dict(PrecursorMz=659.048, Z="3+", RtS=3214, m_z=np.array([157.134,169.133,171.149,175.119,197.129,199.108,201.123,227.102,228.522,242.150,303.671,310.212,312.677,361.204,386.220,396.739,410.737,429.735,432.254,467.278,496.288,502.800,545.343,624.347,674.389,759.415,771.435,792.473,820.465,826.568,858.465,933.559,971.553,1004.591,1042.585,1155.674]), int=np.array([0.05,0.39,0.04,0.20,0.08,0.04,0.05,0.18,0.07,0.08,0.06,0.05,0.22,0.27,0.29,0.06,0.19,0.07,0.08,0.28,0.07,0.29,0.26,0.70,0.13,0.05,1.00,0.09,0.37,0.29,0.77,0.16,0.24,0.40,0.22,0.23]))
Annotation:
y1 +R 175.119
y4 +SAV 432.254
y5 +I 545.343
y6 +E 674.389
y7 +P 771.435
y7++ 386.220
y8 +S 858.465
y8++ 429.735
y9 +L 971.553
y10 +A 1042.585
y11 +L 1155.674
b4 496.288
b5 +Q 624.347
b5++ 312.677
b6++ +P 361.204
b7 +V 820.465
b7++ 410.737
b8 +L 933.559
b8++ 467.278
b9 +A 1004.591
b9++ 502.800
b5-H2O++ 303.671
a7 792.473
internal PV-CO 169.133
internal PV 197.129
internal PE-CO 199.108
internal LS 201.123
internal PE 227.102
internal LQ 242.150
internal PVL 310.212
Proposed peptide: ERPLQPVLALSPEISAVR [almost certain]
Molecular formula: C88H151N25O26
Backbone bonds with an ion: 12 of 17
Protein match: Pyruvate kinase (CCNA_02130, A0A0H3C915)
Protein's organism: Caulobacter vibrioides

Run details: Sample source (organism): Caulobacter vibrioides. Formaldehyde-crosslinked cells grown in M2G with xylose were lysed (French press, Triton X-100), anti-FLAG magnetic bead pull-down, on-bead trypsin digestion, C18 cleanup, LC-MS/MS on Q Exactive Plus. Sample conditions: strain: NA1000 derivative; material: cells; extract: anti-FLAG co-immunoprecipitation after formaldehyde crosslinking. Cleaved with trypsin. MS instrument: Q Exactive Plus | fragmentation: HCD.